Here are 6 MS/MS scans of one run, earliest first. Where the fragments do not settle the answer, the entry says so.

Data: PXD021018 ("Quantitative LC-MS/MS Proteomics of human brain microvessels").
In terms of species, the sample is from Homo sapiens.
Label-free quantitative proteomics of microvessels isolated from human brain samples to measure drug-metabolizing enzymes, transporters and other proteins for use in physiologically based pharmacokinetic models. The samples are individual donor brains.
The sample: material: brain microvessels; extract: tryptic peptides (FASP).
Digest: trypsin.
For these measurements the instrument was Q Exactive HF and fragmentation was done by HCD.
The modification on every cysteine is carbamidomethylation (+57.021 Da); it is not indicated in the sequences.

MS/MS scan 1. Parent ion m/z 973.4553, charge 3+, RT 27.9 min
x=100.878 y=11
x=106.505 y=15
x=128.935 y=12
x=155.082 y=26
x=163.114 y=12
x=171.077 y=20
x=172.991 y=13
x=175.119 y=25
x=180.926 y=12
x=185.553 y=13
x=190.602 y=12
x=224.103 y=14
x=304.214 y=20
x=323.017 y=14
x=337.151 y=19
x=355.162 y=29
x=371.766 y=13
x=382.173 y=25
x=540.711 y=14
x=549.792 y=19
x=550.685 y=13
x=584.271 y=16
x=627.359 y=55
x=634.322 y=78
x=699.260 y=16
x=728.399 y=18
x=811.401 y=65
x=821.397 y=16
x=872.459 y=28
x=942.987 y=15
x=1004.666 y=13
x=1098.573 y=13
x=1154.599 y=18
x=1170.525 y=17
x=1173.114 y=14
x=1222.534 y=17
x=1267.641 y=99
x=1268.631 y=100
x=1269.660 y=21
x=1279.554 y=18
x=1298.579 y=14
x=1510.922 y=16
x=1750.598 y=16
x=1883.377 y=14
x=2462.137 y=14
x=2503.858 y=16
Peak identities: 155.082 b2, 171.077 int P[Oxidation]G, 175.119 y1, 355.162 int SGPP[Oxidation], 382.173 b5-H2O, 627.359 y6, 634.322 y13++, 728.399 y7, 811.401 y17++, 872.459 y9, 1154.599 y12, 1222.534 b15-H2O, 1267.641 y13, 1279.554 b16-H2O
Top hit: GPTGSP[Oxidation]GTSGPP[Oxidation]GSAGPP[Oxidation]GSP[Oxidation]GPQGSTGPQGIR 0.30

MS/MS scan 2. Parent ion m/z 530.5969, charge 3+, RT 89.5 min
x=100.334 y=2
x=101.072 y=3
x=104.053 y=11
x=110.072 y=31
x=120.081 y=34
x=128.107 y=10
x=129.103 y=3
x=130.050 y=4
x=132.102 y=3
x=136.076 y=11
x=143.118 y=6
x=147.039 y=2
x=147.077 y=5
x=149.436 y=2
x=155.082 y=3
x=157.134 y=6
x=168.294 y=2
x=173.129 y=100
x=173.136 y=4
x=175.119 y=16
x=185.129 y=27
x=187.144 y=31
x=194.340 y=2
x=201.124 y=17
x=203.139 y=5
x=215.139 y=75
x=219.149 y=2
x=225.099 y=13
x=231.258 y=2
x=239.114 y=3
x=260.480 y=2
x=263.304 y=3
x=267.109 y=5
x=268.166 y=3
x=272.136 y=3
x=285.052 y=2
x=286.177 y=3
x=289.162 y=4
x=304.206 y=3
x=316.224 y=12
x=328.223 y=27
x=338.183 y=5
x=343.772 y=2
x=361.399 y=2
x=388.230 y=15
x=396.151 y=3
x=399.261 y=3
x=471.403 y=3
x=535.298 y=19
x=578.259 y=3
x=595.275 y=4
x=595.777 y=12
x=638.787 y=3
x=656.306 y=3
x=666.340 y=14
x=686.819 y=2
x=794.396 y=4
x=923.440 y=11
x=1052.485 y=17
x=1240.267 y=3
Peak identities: 101.072 immonium Q, 104.053 immonium M, 110.072 immonium H, 120.081 immonium F, 173.129 a2, 175.119 y1, 201.124 b2, 225.099 int SH, 239.114 int HE-CO, 267.109 int HE, 272.136 y2-NH3, 289.162 y2, 338.183 int LSH, 388.230 y3, 396.151 int HEE, 535.298 y4, 595.275 y9++, 638.787 y10++, 666.340 y5, 686.819 y11-NH3++, 794.396 y6, 923.440 y7, 1052.485 y8
Top hit: SILSHEEQMFVNR 0.99
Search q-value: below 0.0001; Source protein: Versican core protein (VCAN, P13611); Order taken from the database: S1-I2

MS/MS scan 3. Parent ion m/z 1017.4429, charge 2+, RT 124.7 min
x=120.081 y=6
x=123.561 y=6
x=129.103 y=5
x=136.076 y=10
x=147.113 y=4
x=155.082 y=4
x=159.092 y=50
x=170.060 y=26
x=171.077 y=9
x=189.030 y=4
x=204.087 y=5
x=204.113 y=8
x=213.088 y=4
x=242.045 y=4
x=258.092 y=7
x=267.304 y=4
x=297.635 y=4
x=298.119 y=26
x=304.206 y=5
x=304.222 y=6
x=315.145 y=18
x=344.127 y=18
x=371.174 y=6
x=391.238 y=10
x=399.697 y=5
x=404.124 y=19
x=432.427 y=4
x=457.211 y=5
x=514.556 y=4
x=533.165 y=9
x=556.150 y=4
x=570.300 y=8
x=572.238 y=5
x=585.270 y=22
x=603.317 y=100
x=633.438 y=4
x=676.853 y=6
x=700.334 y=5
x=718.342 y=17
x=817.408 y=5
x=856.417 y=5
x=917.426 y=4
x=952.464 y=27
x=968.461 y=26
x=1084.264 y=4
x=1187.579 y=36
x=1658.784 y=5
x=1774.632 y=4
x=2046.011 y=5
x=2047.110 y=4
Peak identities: 129.103 y1-H2O, 147.113 y1, 159.092 immonium W, 213.088 int DP, 258.092 int PC, 298.119 b2-NH3, 315.145 b2, 344.127 int PDM, 371.174 int PCL, 391.238 y3, 404.124 int QCD, 457.211 int PDMI, 533.165 int CDQE, 585.270 int PCLVD, 603.317 y5, 700.334 y6-H2O, 718.342 y6, 817.408 y7, 1187.579 y10
Top hit: WQCDQEPCLVDPDMIK 0.90
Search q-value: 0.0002; Source protein: Tubulointerstitial nephritis antigen-like (TINAGL1, Q9GZM7); Order taken from the database: W1-Q2, C3-E6, P7-L9, P12-D13, M14-I15

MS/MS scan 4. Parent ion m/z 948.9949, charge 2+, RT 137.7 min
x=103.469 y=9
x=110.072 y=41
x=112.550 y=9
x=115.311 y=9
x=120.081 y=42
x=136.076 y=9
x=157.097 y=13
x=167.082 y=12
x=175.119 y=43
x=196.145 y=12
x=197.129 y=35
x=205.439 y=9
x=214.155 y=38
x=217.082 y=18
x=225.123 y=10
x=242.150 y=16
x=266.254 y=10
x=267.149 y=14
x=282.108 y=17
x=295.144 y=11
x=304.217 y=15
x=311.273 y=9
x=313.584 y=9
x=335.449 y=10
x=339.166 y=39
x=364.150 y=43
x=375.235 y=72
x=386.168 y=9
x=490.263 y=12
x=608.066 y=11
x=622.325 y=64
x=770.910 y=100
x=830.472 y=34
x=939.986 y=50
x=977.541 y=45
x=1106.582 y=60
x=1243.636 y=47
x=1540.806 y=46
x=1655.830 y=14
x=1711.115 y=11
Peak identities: 110.072 immonium H, 120.081 immonium F, 175.119 y1, 214.155 a2, 225.123 b2-NH3, 242.150 b2, 339.166 b3-H2O, 375.235 y3, 490.263 y4, 622.325 y10++, 770.910 y13++, 830.472 y7, 939.986 parent-H2O++, 977.541 y8, 1106.582 y9, 1243.636 y10, 1540.806 y13, 1655.830 y14
Top hit: QIDPSLHEFQLVDLSR 0.99
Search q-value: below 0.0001; Source protein: Basement membrane-specific heparan sulfate proteoglycan core protein (HSPG2, P98160); Order taken from the database: Q1-I2, P4-L6, Q10-V12, L14-S15

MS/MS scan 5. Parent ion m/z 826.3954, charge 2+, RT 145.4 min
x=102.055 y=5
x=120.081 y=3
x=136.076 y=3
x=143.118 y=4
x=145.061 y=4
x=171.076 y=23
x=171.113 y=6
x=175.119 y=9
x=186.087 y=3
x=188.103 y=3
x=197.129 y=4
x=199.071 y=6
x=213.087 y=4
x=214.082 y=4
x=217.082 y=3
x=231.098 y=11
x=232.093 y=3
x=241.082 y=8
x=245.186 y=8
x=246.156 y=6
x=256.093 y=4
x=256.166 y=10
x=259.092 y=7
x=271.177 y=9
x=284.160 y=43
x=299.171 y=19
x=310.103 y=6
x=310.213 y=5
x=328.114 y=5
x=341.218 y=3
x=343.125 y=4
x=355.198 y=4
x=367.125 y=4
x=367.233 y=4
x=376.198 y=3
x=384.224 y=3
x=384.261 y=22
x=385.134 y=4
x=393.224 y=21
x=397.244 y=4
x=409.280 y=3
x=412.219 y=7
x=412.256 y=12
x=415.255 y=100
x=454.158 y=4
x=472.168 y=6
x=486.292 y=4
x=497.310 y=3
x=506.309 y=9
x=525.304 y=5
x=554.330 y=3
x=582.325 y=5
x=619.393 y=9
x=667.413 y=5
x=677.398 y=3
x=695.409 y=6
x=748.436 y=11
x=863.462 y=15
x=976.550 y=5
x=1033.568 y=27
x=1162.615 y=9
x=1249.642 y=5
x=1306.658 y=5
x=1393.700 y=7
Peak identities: 102.055 a1, 120.081 immonium F, 175.119 y1, 214.082 int SGS-H2O, 231.098 a2, 232.093 int SGS, 241.082 b2-H2O, 246.156 y2, 259.092 b2, 328.114 b3-H2O, 376.198 y3-NH3, 385.134 b4-H2O, 393.224 y3, 472.168 b5-H2O, 506.309 y4, 619.393 y5, 748.436 y6, 863.462 y7, 976.550 y8, 1033.568 y9, 1162.615 y10, 1249.642 y11, 1306.658 y12, 1393.700 y13
Top hit: EESGSEGLDELIFAR 0.99
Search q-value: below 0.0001; Source protein: Cytosolic non-specific dipeptidase (CNDP2, Q96KP4); Order taken from the database: none

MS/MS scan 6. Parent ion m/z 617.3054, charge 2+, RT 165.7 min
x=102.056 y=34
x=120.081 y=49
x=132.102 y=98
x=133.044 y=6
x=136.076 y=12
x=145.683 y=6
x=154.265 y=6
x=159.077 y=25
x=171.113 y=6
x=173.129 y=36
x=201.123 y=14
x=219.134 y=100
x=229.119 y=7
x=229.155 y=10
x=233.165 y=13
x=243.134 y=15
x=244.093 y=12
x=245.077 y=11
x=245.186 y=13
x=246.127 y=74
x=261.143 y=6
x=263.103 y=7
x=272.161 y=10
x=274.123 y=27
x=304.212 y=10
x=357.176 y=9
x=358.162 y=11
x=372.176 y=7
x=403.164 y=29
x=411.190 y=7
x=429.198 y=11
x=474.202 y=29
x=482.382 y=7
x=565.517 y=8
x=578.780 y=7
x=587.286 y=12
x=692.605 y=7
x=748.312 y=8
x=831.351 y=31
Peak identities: 102.056 immonium E, 132.102 y1, 133.044 a1, 159.077 int AS, 201.123 y2-H2O, 219.134 y2, 229.119 int LD, 243.134 int IE, 245.077 int DE, 246.127 a2, 272.161 y3-H2O, 274.123 b2, 358.162 int LDE, 403.164 b3, 429.198 int EALD, 474.202 b4, 587.286 b5, 831.351 b7
Top hit: CIEALDELASL 0.99
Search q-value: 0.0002; Source protein: PC4 and SFRS1-interacting protein (PSIP1, O75475); Order taken from the database: C1-I2, D6-E7, L8-A9